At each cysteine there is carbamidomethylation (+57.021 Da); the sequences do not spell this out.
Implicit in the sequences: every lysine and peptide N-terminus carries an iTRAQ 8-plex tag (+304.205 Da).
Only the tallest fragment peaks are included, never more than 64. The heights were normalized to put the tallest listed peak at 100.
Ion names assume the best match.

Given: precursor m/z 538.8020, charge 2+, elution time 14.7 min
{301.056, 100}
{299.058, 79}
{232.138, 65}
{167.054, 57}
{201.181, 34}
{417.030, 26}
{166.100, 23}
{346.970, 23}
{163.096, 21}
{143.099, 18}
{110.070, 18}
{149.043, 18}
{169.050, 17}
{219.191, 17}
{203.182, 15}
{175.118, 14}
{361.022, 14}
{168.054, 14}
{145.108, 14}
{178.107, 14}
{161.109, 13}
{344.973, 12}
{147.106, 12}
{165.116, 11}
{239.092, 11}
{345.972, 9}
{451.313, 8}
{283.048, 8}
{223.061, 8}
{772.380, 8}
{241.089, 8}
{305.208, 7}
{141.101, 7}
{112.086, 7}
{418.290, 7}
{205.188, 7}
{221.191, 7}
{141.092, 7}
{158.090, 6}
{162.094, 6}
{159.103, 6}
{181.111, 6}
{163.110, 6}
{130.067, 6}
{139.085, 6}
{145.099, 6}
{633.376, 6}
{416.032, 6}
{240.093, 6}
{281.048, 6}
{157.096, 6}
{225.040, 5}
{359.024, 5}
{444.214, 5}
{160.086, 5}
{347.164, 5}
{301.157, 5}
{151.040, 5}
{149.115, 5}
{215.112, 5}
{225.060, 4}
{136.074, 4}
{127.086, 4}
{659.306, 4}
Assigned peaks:
- 175.118: y(1) +R
- 232.138: y(2) +G
- 347.164: y(3) +N[Deamidated]
- 444.214: y(4) +P
- 659.306: y(6) +TN
- 418.290: b(1) +L
- 633.376: b(3) +TN
- 158.090: y(1)-17
- 215.112: y(2)-17
- 112.086: Imm-R-17
- 305.208: whole tag
Peptide call: LTNPN[Deamidated]GR
Confidence in the match: likely, 70%
Alternatives: anything else [unlikely, 30%]
Neutral mass: 1075.589 Da

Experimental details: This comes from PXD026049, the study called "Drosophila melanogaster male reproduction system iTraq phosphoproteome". The sample was obtained from Drosophila melanogaster. Recorded for this sample: material: male reproductive system (testis, accessory gland, ejaculatory duct, ejaculatory bulb); extract: TiO2 phosphopeptide enrichment; mixed conditions: Wolbachia wMel-infected and uninfected males, 3 replicates each. The protein sample was treated with trypsin for digestion. Fragment spectra were generated by HCD and measured on Q Exactive HF.